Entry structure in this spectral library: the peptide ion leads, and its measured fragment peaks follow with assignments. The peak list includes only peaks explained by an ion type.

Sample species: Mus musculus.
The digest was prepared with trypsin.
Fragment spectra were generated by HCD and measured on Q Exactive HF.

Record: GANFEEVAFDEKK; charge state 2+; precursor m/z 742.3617
120.081:999 [immonium F]; 129.066:177 [b_2+]; 129.103:814 [y_1-H2O+]; 130.087:184 [y_1-NH3+]; 147.113:359 [y_1+]; 243.109:218 [b_3+]
275.207:84 [y_2+]; 334.140:87 [int. AFD]; 404.251:150 [y_3+]; 501.212:78 [b_5-H2O+]; 519.279:144 [y_4+]; 737.382:134 [y_6+]
836.453:95 [y_7+]; 965.495:212 [y_8+]; 1241.610:84 [y_10+]
Reliability: almost certain, 99%

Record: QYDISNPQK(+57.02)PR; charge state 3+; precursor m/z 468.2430
136.076:779 [immonium Y]; 158.093:56 [y_1-NH3+]; 175.119:372 [y_1+]; 183.113:63 [int. IS-H2O]; 198.124:65 [int. PQ-CO]; 201.124:543 [int. IS]
226.119:239 [int. PQ]; 229.119:104 [int. DI]; 255.146:73 [y_2-NH3+]; 264.135:115 [a_2+]; 272.172:558 [y_2+]; 274.119:125 [b_2-H2O+]
275.103:109 [b_2-NH3+]; 341.704:451 [y_5++]; 389.146:425 [b_3-H2O+]; 390.130:114 [b_3-NH3+]; 411.235:65 [int. PQK(+57.02)]; 440.264:64 [y_3-NH3+]
457.289:442 [y_3+]; 502.230:144 [b_4-H2O+]; 567.338:57 [y_4-H2O+]; 568.320:101 [y_4-NH3+]; 585.348:404 [y_4+]; 606.289:67 [b_10-NH3++]
665.375:59 [y_5-NH3+]; 682.401:999 [y_5+]; 703.306:72 [b_6-H2O+]; 796.444:92 [y_6+]; 883.477:221 [y_7+]
Reliability: highly likely, 90%